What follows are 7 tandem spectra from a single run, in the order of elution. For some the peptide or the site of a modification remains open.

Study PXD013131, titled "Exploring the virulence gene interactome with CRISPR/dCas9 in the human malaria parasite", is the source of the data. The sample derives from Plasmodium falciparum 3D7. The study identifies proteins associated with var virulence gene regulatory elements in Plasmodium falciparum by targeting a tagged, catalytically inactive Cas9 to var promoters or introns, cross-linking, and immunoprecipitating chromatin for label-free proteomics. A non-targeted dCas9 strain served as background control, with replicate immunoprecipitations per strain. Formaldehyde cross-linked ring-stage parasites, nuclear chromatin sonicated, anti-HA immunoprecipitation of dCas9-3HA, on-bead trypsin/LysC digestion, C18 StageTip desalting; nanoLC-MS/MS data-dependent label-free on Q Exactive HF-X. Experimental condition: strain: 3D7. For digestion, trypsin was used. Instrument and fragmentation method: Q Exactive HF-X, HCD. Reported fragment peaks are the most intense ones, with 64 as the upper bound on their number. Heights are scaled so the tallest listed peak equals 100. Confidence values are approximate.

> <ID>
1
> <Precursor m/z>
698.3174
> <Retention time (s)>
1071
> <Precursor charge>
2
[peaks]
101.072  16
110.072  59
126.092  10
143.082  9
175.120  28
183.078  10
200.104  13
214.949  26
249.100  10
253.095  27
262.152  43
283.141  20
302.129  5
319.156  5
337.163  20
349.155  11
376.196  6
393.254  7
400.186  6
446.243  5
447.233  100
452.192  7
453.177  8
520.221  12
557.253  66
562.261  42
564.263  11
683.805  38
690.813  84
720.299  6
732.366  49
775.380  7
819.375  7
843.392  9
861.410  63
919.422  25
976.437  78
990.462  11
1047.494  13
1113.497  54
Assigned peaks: Imm-Q 101.07 | y1 175.12 | y2 262.15 | b3 349.16 | y4 446.24 | y8 775.38 | y10 919.42 | y11 1047.49
Ranking:
* YGQQGSGSGQSPSR | medium, 80%
Measured neutral mass: 1394.620 Da

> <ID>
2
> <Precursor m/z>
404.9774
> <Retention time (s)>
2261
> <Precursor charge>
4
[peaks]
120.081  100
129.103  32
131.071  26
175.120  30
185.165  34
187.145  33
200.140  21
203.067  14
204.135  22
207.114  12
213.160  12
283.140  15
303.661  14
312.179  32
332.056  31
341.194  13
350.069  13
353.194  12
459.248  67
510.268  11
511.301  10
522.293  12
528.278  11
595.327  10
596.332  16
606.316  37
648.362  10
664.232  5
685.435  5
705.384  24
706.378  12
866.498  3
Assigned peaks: y1-H2O 129.10 | y2 204.14 | b3-H2O 283.14 | y3 341.19 | y7^2 353.19 | b5-H2O 510.27 | y5 511.30 | b5 528.28 | y6 648.36 | y7 705.38
Ranking:
* QATINLGTIGHVAHGK | fairly high, 90%
Error: +0.7 ppm | Measured neutral mass: 1615.880 Da

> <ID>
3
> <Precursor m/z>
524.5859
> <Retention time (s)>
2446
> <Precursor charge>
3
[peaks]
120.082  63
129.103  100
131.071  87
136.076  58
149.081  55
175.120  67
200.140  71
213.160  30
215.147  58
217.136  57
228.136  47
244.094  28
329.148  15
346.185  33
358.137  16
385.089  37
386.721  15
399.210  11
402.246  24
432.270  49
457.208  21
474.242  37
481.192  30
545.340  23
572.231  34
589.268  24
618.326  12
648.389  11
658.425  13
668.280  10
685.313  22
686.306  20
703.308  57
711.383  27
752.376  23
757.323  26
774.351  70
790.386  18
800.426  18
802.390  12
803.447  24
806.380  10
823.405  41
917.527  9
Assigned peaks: y1 175.12 | b2 244.09 | int NVD 329.15 | y3 346.19 | b3 358.14 | b4 457.21 | y4 474.24 | b5 572.23 | y5 589.27 | b6-NH3 668.28 | b6 685.31 | y6 703.31 | y7-NH3 757.32 | y7 774.35
Ranking:
* NENVDIIANDQGNR | high, 99%
Error: +1.5 ppm | Measured neutral mass: 1570.736 Da

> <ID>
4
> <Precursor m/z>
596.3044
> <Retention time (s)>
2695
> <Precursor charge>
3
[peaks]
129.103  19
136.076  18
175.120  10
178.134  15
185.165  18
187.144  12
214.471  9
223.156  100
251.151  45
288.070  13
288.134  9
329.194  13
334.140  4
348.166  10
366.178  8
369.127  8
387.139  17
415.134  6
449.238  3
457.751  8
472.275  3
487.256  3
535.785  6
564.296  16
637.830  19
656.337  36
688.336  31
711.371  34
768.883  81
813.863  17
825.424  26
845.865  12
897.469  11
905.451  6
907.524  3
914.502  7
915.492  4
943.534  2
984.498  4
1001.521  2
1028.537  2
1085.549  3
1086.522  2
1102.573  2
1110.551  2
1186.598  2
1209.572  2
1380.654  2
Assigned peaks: y1 175.12 | a2 223.16 | b2 251.15 | y3 329.19 | int DFA 334.14 | b3-H2O 348.17 | b3 366.18 | y9-NH3^2 449.24 | y9^2 457.75 | y13^2 637.83 | y14^2 711.37 | y15^2 768.88 | y16^2 825.42 | y9-NH3 897.47 | y9 914.50 | y10-NH3 984.50 | y10 1001.52 | y11-NH3 1085.55 | y11 1102.57 | y12-NH3 1186.60
Ranking:
* HIDFATTSPFGGARPGR | high, 99%
Error: +0.2 ppm | Measured neutral mass: 1785.891 Da

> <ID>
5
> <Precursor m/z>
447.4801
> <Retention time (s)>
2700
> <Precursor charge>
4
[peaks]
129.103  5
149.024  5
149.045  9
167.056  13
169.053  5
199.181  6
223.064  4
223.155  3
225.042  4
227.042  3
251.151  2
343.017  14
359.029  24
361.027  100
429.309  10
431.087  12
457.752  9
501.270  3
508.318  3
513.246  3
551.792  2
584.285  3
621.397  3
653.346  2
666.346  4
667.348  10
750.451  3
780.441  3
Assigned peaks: a2 223.16 | b2 251.15 | y9^2 457.75 | y10^2 501.27 | b4 513.25 | y11^2 551.79 | b5 584.29 | y7-NH3 653.35
Ranking:
* HIDFATTSPFGGARPGR | fairly high, 90%
Error: +0.1 ppm | Measured neutral mass: 1785.891 Da

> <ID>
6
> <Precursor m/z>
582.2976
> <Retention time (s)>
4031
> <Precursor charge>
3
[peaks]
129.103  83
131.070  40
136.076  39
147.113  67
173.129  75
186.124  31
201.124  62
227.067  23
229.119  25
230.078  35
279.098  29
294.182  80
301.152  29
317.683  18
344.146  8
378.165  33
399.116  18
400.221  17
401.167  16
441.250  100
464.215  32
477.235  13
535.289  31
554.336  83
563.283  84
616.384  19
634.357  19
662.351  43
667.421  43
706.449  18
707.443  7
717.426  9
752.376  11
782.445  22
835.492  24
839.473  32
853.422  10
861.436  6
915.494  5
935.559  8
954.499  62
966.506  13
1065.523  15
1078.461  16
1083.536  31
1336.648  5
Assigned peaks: y1-H2O 129.10 | Imm-Y 136.08 | y1 147.11 | b2 186.12 | int VE-CO 201.12 | int VE 229.12 | int DY 279.10 | y2 294.18 | b3 301.15 | int VED 344.15 | int DYV 378.17 | int VEDG 401.17 | y3 441.25 | b4 464.22 | int DYVV 477.24 | a5 535.29 | y4 554.34 | b5 563.28 | a6 634.36 | b6 662.35 | y5 667.42 | y6 782.45 | y7 839.47 | y8 954.50 | y9-H2O 1065.52 | b10 1078.46 | y9 1083.54
Ranking:
* GKDYVVEDGDIIFFK | high, 99%
Error: -0.6 ppm | Measured neutral mass: 1743.871 Da

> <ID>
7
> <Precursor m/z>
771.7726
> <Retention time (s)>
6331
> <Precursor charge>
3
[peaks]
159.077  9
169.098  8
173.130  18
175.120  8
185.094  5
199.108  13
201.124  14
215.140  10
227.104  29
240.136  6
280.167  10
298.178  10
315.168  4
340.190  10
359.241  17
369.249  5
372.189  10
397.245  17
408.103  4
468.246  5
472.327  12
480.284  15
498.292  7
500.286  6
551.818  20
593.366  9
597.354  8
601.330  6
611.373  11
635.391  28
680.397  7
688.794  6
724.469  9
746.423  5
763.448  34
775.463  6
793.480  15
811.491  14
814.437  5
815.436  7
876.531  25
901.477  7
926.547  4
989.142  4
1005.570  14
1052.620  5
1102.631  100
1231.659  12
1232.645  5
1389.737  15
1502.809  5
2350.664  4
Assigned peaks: int SA 159.08 | a2 173.13 | y1 175.12 | int SP 185.09 | int EP-CO 199.11 | b2 201.12 | int TL 215.14 | int EP 227.10 | b3-H2O 280.17 | b3 298.18 | int PEI 340.19 | y3 359.24 | int PSLV 397.25 | int PEIQ 468.25 | y4 472.33 | b5-H2O 480.28 | b5 498.29 | y9^2 551.82 | b6 597.35 | int PSLVTL 611.37 | y5 635.39 | b7-H2O 680.40 | y6-NH3 746.42 | y6 763.45 | b8-H2O 793.48 | b8 811.49 | y7 876.53 | y8 1005.57 | y9 1102.63 | y10 1231.66 | y12 1389.74 | y13 1502.81
Ranking:
* LSPSLVTLLSAEPEIQYIALR | high, 99%
Error: -1.4 ppm | Measured neutral mass: 2312.296 Da